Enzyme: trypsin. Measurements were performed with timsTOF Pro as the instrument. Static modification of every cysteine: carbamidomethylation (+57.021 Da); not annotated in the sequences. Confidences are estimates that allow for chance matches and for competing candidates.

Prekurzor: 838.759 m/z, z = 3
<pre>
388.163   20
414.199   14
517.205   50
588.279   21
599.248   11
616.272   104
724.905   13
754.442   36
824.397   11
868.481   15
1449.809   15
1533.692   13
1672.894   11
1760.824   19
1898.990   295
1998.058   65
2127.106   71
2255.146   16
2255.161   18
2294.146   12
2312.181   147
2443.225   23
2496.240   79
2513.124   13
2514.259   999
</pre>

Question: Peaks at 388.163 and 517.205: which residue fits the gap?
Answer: A difference of 129.042 is observed; it matches glutamate (E), residue mass 129.043.

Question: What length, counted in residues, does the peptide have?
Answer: 23 residues.

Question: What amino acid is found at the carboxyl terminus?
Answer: K = lysine.

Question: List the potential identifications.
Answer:
1. AMGQEVPESHPQLELNPSNPLVK - 99%

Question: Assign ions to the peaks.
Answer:
m/z 754.442: y7
m/z 868.481: y8
m/z 724.905: y13++
m/z 1672.894: y15
m/z 1898.990: y17
m/z 1998.058: y18
m/z 2127.106: y19
m/z 2255.161: y20
m/z 2312.181: y21
m/z 2443.225: y22
m/z 388.163: b4
m/z 517.205: b5
m/z 616.272: b6
m/z 1533.692: b14
m/z 1760.824: b16
m/z 599.248: b6-NH3
m/z 588.279: a6
m/z 2514.259: precursor
m/z 414.199: GQEV internal

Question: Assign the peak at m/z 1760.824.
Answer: m/z 1760.824 represents b16, namely the first 16 residues (AMGQEVPESHPQLELN), charge 1+.

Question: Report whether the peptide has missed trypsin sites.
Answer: None present.

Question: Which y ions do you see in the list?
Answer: y7, y8, y13, y15, y17, y18, y19, y20, y21 and y22.

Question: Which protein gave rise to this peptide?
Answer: Chaperone protein HtpG (htpG, B2UP42), residues 540 to 562.